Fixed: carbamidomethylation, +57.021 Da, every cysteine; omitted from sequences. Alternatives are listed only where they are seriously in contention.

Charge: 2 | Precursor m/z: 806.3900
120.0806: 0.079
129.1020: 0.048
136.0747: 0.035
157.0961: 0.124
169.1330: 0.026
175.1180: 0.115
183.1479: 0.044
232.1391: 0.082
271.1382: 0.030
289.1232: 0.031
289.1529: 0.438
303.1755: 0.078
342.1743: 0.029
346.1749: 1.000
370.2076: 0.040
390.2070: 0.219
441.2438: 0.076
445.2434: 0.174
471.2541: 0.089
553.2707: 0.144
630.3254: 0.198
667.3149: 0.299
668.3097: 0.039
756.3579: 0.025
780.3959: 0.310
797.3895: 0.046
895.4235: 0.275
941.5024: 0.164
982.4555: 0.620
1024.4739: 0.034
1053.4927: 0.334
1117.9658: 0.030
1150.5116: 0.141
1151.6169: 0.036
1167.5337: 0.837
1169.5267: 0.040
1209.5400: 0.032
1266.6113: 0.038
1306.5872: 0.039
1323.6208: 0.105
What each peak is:
175.1180	y1
232.1391	y2
303.1755	y3
390.2070	y4
553.2707	y5
667.3149	y6
780.3959	y7
895.4235	y8
982.4555	y9
1053.4927	y10
1167.5337	y11
1266.6113	y12
1323.6208	y13
289.1529	b2
346.1749	b3
445.2434	b4
630.3254	b6
1150.5116	y11-17
1306.5872	y13-17
797.3895	p-18(2+)
129.1020	internal VG-28
157.0961	internal VG
271.1382	internal GVN
342.1743	internal GVNA
370.2076	internal VGVN
120.0806	F immonium
136.0747	Y immonium
Assignment: [Acetyl]-FVGVNASDINYSAGR
Assignment confidence: very strong, 99%
Modifications: acetylation on the N-terminus
Molecular formula: C70H106N20O24
Theoretical neutral mass: 1610.7689 Da
Error: -2.1 ppm
Matched intensity: 90%
Observed mass: 1610.765 Da

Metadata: organism=Homo sapiens. Protein cleavage by trypsin. Note that fragmentation was by HCD.